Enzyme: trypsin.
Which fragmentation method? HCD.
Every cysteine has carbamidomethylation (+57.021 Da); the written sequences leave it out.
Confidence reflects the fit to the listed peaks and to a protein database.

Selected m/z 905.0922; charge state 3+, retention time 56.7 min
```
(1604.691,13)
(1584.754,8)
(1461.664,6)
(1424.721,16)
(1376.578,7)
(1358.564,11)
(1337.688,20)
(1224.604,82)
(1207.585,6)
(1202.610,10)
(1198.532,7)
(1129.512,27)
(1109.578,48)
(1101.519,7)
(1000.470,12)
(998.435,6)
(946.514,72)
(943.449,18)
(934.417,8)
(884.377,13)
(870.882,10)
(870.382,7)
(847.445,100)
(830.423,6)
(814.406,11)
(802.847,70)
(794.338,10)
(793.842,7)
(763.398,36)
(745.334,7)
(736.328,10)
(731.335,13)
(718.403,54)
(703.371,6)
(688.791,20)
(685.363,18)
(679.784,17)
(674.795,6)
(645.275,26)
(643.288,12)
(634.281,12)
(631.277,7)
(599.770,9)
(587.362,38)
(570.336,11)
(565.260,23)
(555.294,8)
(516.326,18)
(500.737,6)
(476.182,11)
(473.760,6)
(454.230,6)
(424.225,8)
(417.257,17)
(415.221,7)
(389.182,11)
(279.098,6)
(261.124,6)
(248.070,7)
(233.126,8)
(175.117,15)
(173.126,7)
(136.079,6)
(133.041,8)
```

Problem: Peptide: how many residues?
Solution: Number of residues: 23.

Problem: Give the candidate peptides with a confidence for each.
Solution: KLRGDDEEGECSIDYVEMAVNKR [almost certain]

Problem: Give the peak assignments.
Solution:
847.445 → y7
1224.604 → y10
946.514 → y8
802.847 → b14++
718.403 → y6
1109.578 → y9
587.362 → y5
1129.512 → b10
645.275 → b11++
565.260 → b10++
688.791 → b12++
1337.688 → y11
685.363 → b6
943.449 → b8
516.326 → y4
679.784 → b12-H2O++
417.257 → y3
1424.721 → y12
175.117 → y1
884.377 → b15++
1604.691 → b14
1000.470 → b9
570.336 → b5
476.182 → int CSID
1358.564 → b12-H2O
814.406 → b7
736.328 → b13-H2O++
794.338 → b14-NH3++
1584.754 → y13
424.225 → y7++
555.294 → y9++
1376.578 → b12
745.334 → b13++
248.070 → int CS
1101.519 → a10
415.221 → y7-H2O++
793.842 → b14-H2O++
473.760 → y8++
500.737 → b9++
1207.585 → y10-NH3
830.423 → y7-NH3
998.435 → b17++
279.098 → int DY

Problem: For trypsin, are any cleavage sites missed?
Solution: 3, located after K1, R3 and K22.